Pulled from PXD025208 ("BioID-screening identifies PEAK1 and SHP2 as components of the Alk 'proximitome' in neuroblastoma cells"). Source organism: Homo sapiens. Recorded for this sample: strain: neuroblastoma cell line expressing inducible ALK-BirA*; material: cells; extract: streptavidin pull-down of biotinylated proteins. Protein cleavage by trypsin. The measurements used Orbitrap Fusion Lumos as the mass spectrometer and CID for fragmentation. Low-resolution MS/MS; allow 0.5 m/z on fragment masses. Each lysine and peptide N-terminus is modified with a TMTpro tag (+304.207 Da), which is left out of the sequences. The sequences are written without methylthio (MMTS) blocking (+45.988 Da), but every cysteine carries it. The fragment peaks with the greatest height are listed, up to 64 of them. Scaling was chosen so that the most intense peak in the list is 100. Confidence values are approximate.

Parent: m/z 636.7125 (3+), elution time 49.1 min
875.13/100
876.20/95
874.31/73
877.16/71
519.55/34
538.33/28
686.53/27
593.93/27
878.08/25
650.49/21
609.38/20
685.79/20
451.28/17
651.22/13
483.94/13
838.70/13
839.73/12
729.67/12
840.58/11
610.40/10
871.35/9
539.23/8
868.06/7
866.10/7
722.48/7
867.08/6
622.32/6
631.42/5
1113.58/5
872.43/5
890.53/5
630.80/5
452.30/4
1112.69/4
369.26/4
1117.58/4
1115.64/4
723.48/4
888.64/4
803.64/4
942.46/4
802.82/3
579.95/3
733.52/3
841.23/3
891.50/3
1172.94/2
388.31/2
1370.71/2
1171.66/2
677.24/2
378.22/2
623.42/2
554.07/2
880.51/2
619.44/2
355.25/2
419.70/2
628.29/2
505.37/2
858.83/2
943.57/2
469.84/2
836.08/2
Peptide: KTQACLASK
How sure: 99%
PTMs: only the fixed ones; Chemical formula: C64[13C]21H149N15[15N]6O22S2; Calculated mass: 1907.1154 Da; Mass error: +0.1 ppm; Bonds covered: 8 of 8; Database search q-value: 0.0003; From protein: Transcription termination factor 1 (TTF1, Q15361); Residues: 441-449; Order taken from the database: none
Annotated peaks: b(4) 2+ 519.55; y(2) 538.33; b(5) 2+ 593.93; b(6) 2+ 650.49; y(3) 609.38; b(7) 2+ 685.79; y(1) 451.28; b(3) 2+ 483.94; b(2) 838.70; b(8) 2+ 729.67; y(3) isotope 610.40; y(5) 871.35; y(2) isotope 539.23; y(4) 722.48; y(5) isotope 872.43; y(1) isotope 452.30; b(1) 2+ 369.26; y(4) isotope 723.48; y(6) 942.46; b(7) 1370.71; y(8) 1171.66; y(6) isotope 943.57